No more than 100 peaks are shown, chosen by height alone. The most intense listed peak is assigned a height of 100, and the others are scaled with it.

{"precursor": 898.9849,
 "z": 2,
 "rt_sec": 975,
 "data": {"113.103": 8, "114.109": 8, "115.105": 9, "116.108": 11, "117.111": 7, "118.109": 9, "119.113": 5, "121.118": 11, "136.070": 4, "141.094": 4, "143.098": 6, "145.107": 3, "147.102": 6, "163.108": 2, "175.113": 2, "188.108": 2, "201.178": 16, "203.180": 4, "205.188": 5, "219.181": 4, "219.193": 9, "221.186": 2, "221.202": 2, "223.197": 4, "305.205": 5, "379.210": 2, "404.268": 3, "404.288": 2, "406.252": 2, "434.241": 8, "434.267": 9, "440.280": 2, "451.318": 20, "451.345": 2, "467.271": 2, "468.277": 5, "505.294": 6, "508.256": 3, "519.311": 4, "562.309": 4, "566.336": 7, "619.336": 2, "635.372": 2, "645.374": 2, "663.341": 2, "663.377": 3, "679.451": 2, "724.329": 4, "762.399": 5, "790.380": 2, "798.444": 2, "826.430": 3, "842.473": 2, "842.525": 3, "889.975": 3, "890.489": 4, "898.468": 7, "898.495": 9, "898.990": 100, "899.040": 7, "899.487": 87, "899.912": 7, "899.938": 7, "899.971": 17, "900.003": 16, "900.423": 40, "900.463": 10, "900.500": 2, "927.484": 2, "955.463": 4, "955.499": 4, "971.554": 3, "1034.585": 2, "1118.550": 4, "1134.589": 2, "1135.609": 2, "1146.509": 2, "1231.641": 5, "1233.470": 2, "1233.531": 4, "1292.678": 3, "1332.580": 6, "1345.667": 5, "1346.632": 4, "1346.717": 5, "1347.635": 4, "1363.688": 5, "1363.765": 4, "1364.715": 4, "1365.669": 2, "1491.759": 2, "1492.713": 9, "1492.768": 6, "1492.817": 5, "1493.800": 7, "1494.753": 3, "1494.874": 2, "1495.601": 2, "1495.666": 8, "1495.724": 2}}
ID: (itraq8)-EAGTYEYLDK(itraq8)
Conf.: very strong
Elemental formula: C67[13C]14H125N17[15N]2O26
Precursor mass error: +5.5 ppm
Explained intensity: 20%
Stretches of unproven order: none
Marked peaks: 451.318 (y1); 566.336 (y2); 971.554 (y5); 1134.589 (y6); 1292.678 (y8); 1363.688 (y9); 505.294 (b2); 562.309 (b3); 826.430 (b5); 955.463 (b6); 1118.550 (b7); 1346.632 (b9); 889.975 (parent-H2O++); 113.103 (reporter ion); 114.109 (reporter ion); 115.105 (reporter ion); 116.108 (reporter ion); 117.111 (reporter ion); 118.109 (reporter ion); 119.113 (reporter ion); 121.118 (reporter ion); 1347.635 (b9 iso1)

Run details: Biological source: Arachis hypogaea. Recorded for this sample: run type: fraction series; material: shell; extract: high-pH reversed-phase peptide fraction; itraq channels: mixed treatment conditions. The peptides result from digestion with trypsin. Acquisition was done on TripleTOF 5600.